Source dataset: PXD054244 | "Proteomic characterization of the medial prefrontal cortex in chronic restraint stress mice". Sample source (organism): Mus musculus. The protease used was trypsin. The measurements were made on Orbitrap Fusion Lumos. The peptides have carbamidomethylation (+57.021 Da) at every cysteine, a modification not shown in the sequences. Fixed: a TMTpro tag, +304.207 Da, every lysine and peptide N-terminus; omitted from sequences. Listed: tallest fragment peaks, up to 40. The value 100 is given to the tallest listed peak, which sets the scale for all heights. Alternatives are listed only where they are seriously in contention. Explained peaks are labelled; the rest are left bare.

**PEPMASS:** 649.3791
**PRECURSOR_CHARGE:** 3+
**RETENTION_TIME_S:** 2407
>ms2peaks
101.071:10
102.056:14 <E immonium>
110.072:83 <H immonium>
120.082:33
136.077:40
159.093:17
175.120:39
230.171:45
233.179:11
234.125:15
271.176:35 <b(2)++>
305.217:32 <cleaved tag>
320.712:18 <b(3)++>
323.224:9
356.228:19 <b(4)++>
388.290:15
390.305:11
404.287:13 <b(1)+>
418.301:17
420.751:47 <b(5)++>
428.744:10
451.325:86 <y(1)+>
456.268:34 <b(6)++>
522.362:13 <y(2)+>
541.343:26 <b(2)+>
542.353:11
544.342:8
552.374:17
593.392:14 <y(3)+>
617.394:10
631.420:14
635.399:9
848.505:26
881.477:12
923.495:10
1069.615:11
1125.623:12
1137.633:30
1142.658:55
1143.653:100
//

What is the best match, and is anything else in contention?
VHVAEALEEAAAK
Reliability: 0.99

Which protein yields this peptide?
DNA-binding protein REPIN1 (Repin1, Q5U4E2), residues 193 to 205.